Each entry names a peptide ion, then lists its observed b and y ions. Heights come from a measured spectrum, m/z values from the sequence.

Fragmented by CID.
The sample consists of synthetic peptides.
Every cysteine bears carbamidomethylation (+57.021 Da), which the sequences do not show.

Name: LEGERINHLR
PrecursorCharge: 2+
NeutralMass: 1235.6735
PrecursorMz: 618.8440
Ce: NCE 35
mass: [175.119,243.134,288.203,293.153,300.155,404.749,425.262,429.198,469.270,475.246,497.781,531.788,539.305,562.302,585.299,652.389,698.383,808.490,812.426,937.533,949.485,994.554,1062.569]
relInt: [0.02,0.03,0.03,0.01,0.01,0.19,0.06,0.01,0.01,0.12,1.00,0.09,0.07,0.05,0.08,0.12,0.01,0.01,0.05,0.01,0.09,0.02,0.19]
ann: ["y1","b2","y2","b5²⁺","b3","y6²⁺","y3","b4","y7²⁺","b8²⁺","y8²⁺","b9²⁺","y4","y9²⁺","b5","y5","b6","y6","b7","y7","b8","y8","b9"]

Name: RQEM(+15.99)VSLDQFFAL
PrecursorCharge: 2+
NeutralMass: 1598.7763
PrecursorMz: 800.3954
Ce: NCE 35
mass: [285.167,350.207,374.176,414.210,488.232,497.276,552.261,561.245,625.334,625.795,660.313,699.330,734.848,740.361,747.345,853.445,860.429,940.477,975.456,1039.546,1103.515,1186.581,1250.583,1315.624,1397.652,1443.682,1468.689]
relInt: [0.01,0.04,0.01,0.01,0.01,0.04,0.02,0.04,0.17,0.17,0.15,0.70,1.00,0.07,0.07,0.02,0.14,0.07,0.08,0.02,0.12,0.01,0.17,0.01,0.05,0.01,0.01]
ann: ["b2","y3","b6²⁺","b3","b8²⁺","y4","b9²⁺","b4","y5","b10²⁺","b5","b11²⁺","b12²⁺","y6","b6","y7","b7","y8","b8","y9","b9","y10","b10","y11","b11","y12","b12"]

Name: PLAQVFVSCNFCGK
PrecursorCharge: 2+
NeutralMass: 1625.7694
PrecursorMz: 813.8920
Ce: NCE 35
mass: [282.181,364.165,410.240,436.673,486.207,509.308,511.233,609.276,625.276,656.377,673.305,708.824,755.445,765.366,785.307,842.477,872.339,971.407,1002.508,1116.551,1118.476,1217.544,1263.619,1345.603,1416.640,1423.650,1480.671,1529.724]
relInt: [0.07,0.06,0.20,0.01,0.01,0.28,0.06,0.01,0.08,0.24,0.01,0.04,0.33,0.02,0.25,0.07,0.83,0.43,0.03,0.03,1.00,0.31,0.07,0.11,0.15,0.05,0.02,0.01]
ann: ["b3","y3","b4","y7²⁺","y8²⁺","b5","y4","y10²⁺","y5","b6","y11²⁺","y12²⁺","b7","y13²⁺","y6","b8","y7","y8","b9","b10","y9","y10","b11","y11","y12","b12","b13","y13"]